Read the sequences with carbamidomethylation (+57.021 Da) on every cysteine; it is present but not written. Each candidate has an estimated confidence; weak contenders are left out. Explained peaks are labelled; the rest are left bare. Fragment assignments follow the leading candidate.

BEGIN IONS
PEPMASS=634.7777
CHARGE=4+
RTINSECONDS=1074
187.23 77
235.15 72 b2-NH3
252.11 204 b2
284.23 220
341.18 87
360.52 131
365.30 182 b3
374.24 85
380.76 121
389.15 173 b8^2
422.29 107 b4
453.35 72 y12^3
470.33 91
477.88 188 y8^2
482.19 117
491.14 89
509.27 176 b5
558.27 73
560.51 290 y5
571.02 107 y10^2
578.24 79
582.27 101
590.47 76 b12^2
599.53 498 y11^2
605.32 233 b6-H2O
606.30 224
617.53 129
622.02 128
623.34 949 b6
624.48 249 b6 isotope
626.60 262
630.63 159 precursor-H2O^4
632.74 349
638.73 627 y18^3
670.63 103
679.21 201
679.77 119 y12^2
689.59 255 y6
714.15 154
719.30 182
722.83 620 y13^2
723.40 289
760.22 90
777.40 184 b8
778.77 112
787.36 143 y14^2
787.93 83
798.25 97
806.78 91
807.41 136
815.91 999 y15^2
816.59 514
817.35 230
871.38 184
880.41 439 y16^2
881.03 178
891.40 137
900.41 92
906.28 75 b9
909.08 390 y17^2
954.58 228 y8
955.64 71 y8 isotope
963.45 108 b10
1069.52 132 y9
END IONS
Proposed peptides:
1) NHLGSNPGEGESCGADHQEGSQLR 0.99
Chemical formula: C99H154N36O41S
Monoisotopic mass: 2535.0793 Da
Matched intensity: 61%
Bond coverage: 17 of 23
Measured neutral mass: 2535.082 Da
Order not fixed by the main ion series: N1-H2, H17-Q18, G20-R24

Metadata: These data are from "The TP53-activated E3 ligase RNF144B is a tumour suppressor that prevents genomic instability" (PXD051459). Taxonomy: Mus musculus. Conditions of this sample: material: oncogene-expressing (E1A, HRas G12V) mouse embryonic fibroblasts; genotype: Rnf144b knockdown (shRNA); medium: DMEM with 10% FBS. Proteins were cut into peptides with trypsin. Setup: Orbitrap Eclipse, HCD. Expect fragment mass errors of up to 0.5 m/z.